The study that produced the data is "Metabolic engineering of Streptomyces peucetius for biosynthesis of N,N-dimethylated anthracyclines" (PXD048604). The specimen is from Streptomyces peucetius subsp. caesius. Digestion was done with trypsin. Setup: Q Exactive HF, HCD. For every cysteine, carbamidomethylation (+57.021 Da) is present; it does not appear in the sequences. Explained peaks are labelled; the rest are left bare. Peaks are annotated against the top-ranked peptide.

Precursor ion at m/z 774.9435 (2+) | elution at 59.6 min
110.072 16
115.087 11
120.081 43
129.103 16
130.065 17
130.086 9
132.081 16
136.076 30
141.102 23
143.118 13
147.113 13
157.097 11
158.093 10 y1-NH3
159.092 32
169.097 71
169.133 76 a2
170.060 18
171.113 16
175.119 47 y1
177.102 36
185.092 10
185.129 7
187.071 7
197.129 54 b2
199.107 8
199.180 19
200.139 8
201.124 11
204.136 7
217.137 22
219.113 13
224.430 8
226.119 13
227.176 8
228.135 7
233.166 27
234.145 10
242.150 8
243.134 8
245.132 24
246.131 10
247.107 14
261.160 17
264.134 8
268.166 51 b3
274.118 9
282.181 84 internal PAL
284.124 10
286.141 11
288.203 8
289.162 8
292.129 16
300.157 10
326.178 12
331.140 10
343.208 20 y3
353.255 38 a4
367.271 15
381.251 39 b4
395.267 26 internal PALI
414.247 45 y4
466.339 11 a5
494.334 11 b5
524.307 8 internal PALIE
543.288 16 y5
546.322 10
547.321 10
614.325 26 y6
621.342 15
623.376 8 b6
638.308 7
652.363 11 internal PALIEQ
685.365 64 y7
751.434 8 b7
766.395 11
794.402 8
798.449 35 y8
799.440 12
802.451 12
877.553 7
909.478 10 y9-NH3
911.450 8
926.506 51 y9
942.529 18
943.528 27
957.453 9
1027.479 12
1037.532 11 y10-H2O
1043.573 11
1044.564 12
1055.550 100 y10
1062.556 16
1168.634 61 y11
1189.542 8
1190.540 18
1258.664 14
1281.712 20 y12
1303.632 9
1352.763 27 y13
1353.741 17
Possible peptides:
* VPALIEQLAAEAPAR (prob. 99%)
Modified residues: none
Elemental formula: C69H117N19O21
Mass error: +3.4 ppm
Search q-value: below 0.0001
Residues whose order the peaks leave open: V1-P2, P13-A14